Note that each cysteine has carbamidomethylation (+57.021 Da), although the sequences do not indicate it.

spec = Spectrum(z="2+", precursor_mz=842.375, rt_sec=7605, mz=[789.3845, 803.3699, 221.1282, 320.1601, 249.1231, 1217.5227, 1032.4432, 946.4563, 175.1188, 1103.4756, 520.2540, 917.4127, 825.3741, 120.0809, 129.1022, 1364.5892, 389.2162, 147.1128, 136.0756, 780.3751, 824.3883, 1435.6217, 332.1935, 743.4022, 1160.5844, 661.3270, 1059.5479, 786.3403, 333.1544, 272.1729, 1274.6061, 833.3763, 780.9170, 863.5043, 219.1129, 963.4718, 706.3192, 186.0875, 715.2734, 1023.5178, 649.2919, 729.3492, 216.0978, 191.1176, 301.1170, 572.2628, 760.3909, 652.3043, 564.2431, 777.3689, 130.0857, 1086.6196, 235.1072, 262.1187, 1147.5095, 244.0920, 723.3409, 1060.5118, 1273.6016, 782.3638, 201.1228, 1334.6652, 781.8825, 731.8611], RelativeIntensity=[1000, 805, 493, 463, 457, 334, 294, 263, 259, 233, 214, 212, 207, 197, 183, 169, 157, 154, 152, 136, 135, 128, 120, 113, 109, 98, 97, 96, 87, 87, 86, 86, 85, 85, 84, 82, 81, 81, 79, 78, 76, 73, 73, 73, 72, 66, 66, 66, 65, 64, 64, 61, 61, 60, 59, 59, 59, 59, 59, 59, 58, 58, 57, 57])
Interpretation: TFAFNADNPGEMNQK
Chance of being right: 0.99
Competing matches: none in contention
PTMs: none; Theoretical neutral mass: 1682.7359 Da; Explained intensity: 55%; Bond coverage: 12 of 14; Measured neutral mass: 1682.735 Da; Order not fixed by the main ion series: T1-F2, N13-Q14
Interpreted peaks: y1 (147.11), y3 (389.22), y4 (520.25), y5 (649.29), y6 (706.32), y7 (803.37), y8 (917.41), y9 (1032.44), y10 (1103.48), y11 (1217.52), y12 (1364.59), y13 (1435.62), b2 (249.12), b3 (320.16), b6 (652.30), y1-18 (129.10), y1-17 (130.09), y7-17 (786.34), b5-17 (564.24), a2 (221.13), parent-18(2+) (833.38), internal-NA (186.09), internal-FA-28 (191.12), internal-FA (219.11), internal-FN (262.12), internal-AFN (333.15), Imm-F (120.08)

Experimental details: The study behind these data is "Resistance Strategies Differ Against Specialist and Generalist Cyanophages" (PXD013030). The digest was prepared with trypsin. The fragmentation method was HCD, and the measurements were made on Q Exactive.